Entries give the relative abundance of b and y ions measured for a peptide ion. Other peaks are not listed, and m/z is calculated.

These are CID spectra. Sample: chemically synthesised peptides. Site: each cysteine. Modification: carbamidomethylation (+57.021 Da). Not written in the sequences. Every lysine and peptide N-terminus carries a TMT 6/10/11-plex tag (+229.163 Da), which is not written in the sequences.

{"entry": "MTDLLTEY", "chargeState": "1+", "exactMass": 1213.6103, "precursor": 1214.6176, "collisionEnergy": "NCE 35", "peaks": [[361.211,66,"b_1+"],[462.258,55,"b_2+"],[577.285,999,"b_3+"],[690.369,439,"b_4+"],[803.453,538,"b_5+"],[904.501,220,"b_6+"],[1033.544,582,"b_7+"]]}

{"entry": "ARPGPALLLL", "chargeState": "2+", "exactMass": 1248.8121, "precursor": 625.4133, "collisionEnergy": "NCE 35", "peaks": [[245.186,30,"y_2+"],[390.240,40,"b_6++"],[446.782,250,"b_7++"],[457.308,30,"b_2+"],[503.324,969,"b_8++"],[559.866,999,"b_9++"],[779.473,30,"b_6+"],[793.518,30,"y_8+"],[892.557,100,"b_7+"],[1005.641,160,"b_8+"],[1118.725,10,"b_9+"]]}

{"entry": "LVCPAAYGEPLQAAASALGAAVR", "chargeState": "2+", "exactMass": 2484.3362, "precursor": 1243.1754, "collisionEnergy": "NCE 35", "peaks": [[416.262,10,"y_4+"],[442.323,250,"b_2+"],[473.283,70,"y_5+"],[586.367,30,"y_6+"],[602.353,519,"b_3+"],[657.404,30,"y_7+"],[699.406,30,"b_4+"],[712.896,10,"y_15++"],[744.436,100,"y_8+"],[770.443,320,"b_5+"],[815.473,80,"y_9+"],[822.939,20,"y_17++"],[841.480,410,"b_6+"],[886.510,190,"y_10+"],[942.502,50,"y_20++"],[957.548,230,"y_11+"],[1004.544,420,"b_7+"],[1022.518,20,"y_21++"],[1061.565,110,"b_8+"],[1085.606,130,"y_12+"],[1190.608,849,"b_9+"],[1198.690,110,"y_13+"],[1287.661,20,"b_10+"],[1295.743,999,"y_14+"],[1400.745,40,"b_11+"],[1424.786,130,"y_15+"],[1481.807,649,"y_16+"],[1528.803,60,"b_12+"],[1599.840,80,"b_13+"],[1644.870,450,"y_17+"],[1670.877,30,"b_14+"],[1715.907,200,"y_18+"],[1741.914,30,"b_15+"],[1786.945,40,"y_19+"],[1828.947,20,"b_16+"],[1883.997,629,"y_20+"]]}

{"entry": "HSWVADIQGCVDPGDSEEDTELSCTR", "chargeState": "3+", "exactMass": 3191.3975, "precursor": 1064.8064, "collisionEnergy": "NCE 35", "peaks": [[367.229,30,"b_1+"],[370.208,30,"b_4++"],[436.197,70,"y_3+"],[463.240,100,"b_6++"],[519.782,20,"b_7++"],[523.229,180,"y_4+"],[583.811,90,"b_8++"],[612.322,80,"b_9++"],[636.313,80,"y_5+"],[640.340,70,"b_3+"],[692.337,130,"b_10++"],[739.409,130,"b_4+"],[741.872,130,"b_11++"],[765.356,60,"y_6+"],[798.328,639,"y_14++"],[799.385,999,"b_12++"],[810.446,60,"b_5+"],[855.842,130,"y_15++"],[866.404,60,"y_7+"],[876.422,70,"b_14++"],[905.376,30,"y_16++"],[925.473,120,"b_6+"],[933.936,170,"b_15++"],[977.452,50,"b_16++"],[981.431,90,"y_8+"],[985.391,120,"y_17++"],[1013.902,120,"y_18++"],[1038.557,140,"b_7+"],[1041.973,100,"b_17++"],[1106.494,60,"b_18++"],[1110.473,110,"y_9+"],[1164.008,30,"b_19++"],[1166.616,90,"b_8+"],[1191.987,20,"y_21++"],[1214.532,90,"b_20++"],[1223.637,30,"b_9+"],[1227.505,30,"y_22++"],[1239.516,40,"y_10+"],[1277.039,20,"y_23++"],[1279.053,170,"b_21++"],[1326.548,120,"y_11+"],[1335.595,290,"b_22++"],[1370.079,10,"y_24++"],[1379.111,60,"b_23++"],[1383.668,30,"b_10+"],[1441.575,30,"y_12+"],[1459.126,50,"b_24++"],[1482.736,90,"b_11+"],[1498.596,40,"y_13+"],[1509.650,130,"b_25++"],[1595.649,320,"y_14+"],[1597.763,280,"b_12+"],[1710.676,130,"y_15+"],[1751.837,10,"b_14+"],[1809.744,30,"y_16+"],[1953.896,20,"b_16+"]]}

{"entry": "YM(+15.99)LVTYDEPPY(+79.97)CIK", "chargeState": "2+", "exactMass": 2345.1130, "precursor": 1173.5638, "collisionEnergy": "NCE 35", "peaks": [[376.276,80,"y_1+"],[393.234,30,"b_1+"],[489.360,10,"y_2+"],[540.269,50,"b_2+"],[649.390,50,"y_3+"],[653.353,70,"b_3+"],[752.421,190,"b_4+"],[847.391,20,"y_11++"],[853.469,70,"b_5+"],[892.420,20,"y_4+"],[989.473,110,"y_5+"],[1016.532,110,"b_6+"],[1086.526,999,"y_6+"],[1131.559,599,"b_7+"],[1215.568,40,"y_7+"],[1260.602,579,"b_8+"],[1330.595,120,"y_8+"],[1357.655,20,"b_9+"],[1493.658,100,"y_9+"],[1594.706,230,"y_10+"],[1693.775,30,"y_11+"],[1697.737,10,"b_11+"],[1806.859,20,"y_12+"],[1857.768,20,"b_12+"],[1953.894,20,"y_13+"],[1970.852,30,"b_13+"]]}

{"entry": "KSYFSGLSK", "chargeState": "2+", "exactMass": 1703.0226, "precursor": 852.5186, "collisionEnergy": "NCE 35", "peaks": [[317.210,10,"y_4++"],[376.276,509,"y_1+"],[463.308,400,"y_2+"],[492.800,50,"b_4++"],[536.316,20,"b_5++"],[559.308,220,"y_8++"],[564.826,30,"b_6++"],[576.392,110,"y_3+"],[587.428,869,"b_1+"],[621.368,120,"b_7++"],[633.413,380,"y_4+"],[664.884,140,"b_8++"],[674.460,260,"b_2+"],[720.445,619,"y_5+"],[837.523,869,"b_3+"],[867.514,380,"y_6+"],[984.592,350,"b_4+"],[1030.577,320,"y_7+"],[1071.624,210,"b_5+"],[1117.609,999,"y_8+"],[1128.645,180,"b_6+"],[1241.729,380,"b_7+"],[1328.761,350,"b_8+"]]}

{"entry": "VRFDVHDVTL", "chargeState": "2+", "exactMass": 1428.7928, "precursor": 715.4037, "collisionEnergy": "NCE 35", "peaks": [[423.755,10,"b_5++"],[485.340,10,"b_2+"],[492.285,90,"b_6++"],[549.798,999,"b_7++"],[584.304,30,"y_5+"],[599.333,390,"b_8++"],[632.408,20,"b_3+"],[649.856,130,"b_9++"],[683.372,70,"y_6+"],[747.435,160,"b_4+"],[846.503,40,"b_5+"],[983.562,20,"b_6+"],[1098.589,10,"b_7+"]]}

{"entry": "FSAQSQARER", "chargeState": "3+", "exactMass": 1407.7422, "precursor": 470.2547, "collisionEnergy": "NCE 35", "peaks": [[175.119,240,"y_1+"],[230.635,100,"y_3++"],[266.154,50,"y_4++"],[304.162,90,"y_2+"],[330.183,30,"y_5++"],[373.699,50,"y_6++"],[377.239,50,"b_1+"],[437.728,130,"y_7++"],[460.263,100,"y_3+"],[473.247,40,"y_8++"],[516.763,200,"y_9++"],[531.300,60,"y_4+"],[535.308,390,"b_3+"],[553.301,200,"b_8++"],[617.823,999,"b_9++"],[659.358,20,"y_5+"],[663.366,180,"b_4+"],[746.390,30,"y_6+"],[750.398,40,"b_5+"]]}

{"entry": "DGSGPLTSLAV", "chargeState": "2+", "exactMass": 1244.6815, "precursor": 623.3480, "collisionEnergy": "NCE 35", "peaks": [[389.239,250,"y_4+"],[489.251,250,"b_3+"],[490.287,500,"y_5+"],[546.272,500,"b_4+"],[756.409,500,"b_6+"],[757.445,250,"y_8+"],[857.457,999,"b_7+"],[944.489,500,"b_8+"],[1057.573,999,"b_9+"]]}

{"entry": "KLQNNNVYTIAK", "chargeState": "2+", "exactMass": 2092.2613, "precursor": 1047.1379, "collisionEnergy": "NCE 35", "peaks": [[376.276,754,"y_1+"],[447.313,894,"y_2+"],[560.397,368,"y_3+"],[585.853,543,"b_6++"],[587.428,894,"b_1+"],[635.388,561,"b_7++"],[661.445,456,"y_4+"],[700.512,280,"b_2+"],[716.919,543,"b_8++"],[767.443,263,"b_9++"],[823.985,210,"b_10++"],[824.508,999,"y_5+"],[828.571,491,"b_3+"],[859.504,315,"b_11++"],[923.576,245,"y_6+"],[942.614,614,"b_4+"],[1037.619,841,"y_7+"],[1056.657,245,"b_5+"],[1151.662,175,"y_8+"],[1170.700,579,"b_6+"],[1265.705,473,"y_9+"],[1269.768,841,"b_7+"],[1393.764,280,"y_10+"],[1432.831,736,"b_8+"],[1506.848,771,"y_11+"],[1533.879,526,"b_9+"],[1646.963,614,"b_10+"],[1718.000,666,"b_11+"]]}

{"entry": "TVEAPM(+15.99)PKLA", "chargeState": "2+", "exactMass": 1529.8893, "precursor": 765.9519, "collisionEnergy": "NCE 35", "peaks": [[331.218,150,"b_1+"],[402.746,80,"y_5++"],[430.286,210,"b_2+"],[486.791,30,"y_7++"],[559.329,939,"b_3+"],[560.397,100,"y_3+"],[600.847,20,"y_9++"],[630.366,999,"b_4+"],[657.450,519,"y_4+"],[664.886,350,"b_8++"],[721.428,569,"b_9++"],[727.419,90,"b_5+"],[804.485,20,"y_5+"],[874.454,240,"b_6+"],[901.538,639,"y_6+"],[971.507,20,"b_7+"],[972.575,370,"y_7+"],[1101.618,170,"y_8+"],[1200.686,120,"y_9+"]]}

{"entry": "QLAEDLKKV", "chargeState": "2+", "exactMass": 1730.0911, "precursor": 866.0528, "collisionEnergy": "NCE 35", "peaks": [[358.229,240,"b_1+"],[471.313,200,"b_2+"],[473.347,320,"y_4++"],[475.344,120,"y_2+"],[530.860,100,"y_5++"],[542.350,150,"b_3+"],[595.381,30,"y_6++"],[628.884,70,"b_7++"],[630.900,40,"y_7++"],[671.393,200,"b_4+"],[687.442,150,"y_8++"],[786.419,999,"b_5+"],[807.513,869,"b_8++"],[832.602,160,"y_3+"],[899.504,90,"b_6+"],[945.686,899,"y_4+"],[1060.713,240,"y_5+"],[1189.756,160,"y_6+"],[1256.761,130,"b_7+"],[1260.793,240,"y_7+"],[1373.877,200,"y_8+"]]}